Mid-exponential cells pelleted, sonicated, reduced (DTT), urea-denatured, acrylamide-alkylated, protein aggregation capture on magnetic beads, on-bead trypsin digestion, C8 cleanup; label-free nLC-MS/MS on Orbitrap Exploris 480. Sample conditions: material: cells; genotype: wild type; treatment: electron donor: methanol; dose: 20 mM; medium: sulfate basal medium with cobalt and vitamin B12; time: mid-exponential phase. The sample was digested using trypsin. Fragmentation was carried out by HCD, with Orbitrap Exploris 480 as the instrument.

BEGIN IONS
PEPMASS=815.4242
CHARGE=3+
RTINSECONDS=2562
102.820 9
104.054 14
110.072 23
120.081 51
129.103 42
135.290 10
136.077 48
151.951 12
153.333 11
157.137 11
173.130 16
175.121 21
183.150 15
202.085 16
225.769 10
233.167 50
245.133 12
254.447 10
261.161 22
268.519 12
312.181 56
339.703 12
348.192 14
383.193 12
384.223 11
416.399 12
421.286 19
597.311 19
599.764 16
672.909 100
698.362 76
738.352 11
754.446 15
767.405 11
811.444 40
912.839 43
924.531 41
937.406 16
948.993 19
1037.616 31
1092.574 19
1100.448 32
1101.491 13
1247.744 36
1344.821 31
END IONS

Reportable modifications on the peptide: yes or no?
None to report.

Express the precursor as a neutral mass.
2443.251 Da. Working: subtract the proton mass 1.00728 from the m/z, then multiply by 3.

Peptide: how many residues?
Residues: 22.

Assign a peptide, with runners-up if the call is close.
FISNSTDGDYPPIILITAVDHR
Match probability: 0.99
Could also be: none

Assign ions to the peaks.
672.909  y12(2+)
698.362  y6
312.181  y2
120.081  Imm-F
233.167  a2
136.077  Imm-Y
924.531  y8
811.444  y7
1247.744  y11
1100.448  b10
1037.616  y9
1344.821  y12
110.072  Imm-H
261.161  b2
175.121  y1
1092.574  y20(2+)
597.311  y5
421.286  int(PPII)
937.406  b9
202.085  int(SN)
754.446  y13(2+)
348.192  b3

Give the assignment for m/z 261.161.
The ion b2 accounts for m/z 261.161: the first 2 residues (FI), charge 1+.

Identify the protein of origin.
Response regulator (C3Y92_15750, A0A4P6HNG4, Solidesulfovibrio carbinolicus), residues 72 to 93.

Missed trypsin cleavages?
None were missed.

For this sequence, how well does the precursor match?
Error in ppm: +5.1 (calculated m/z 815.4201).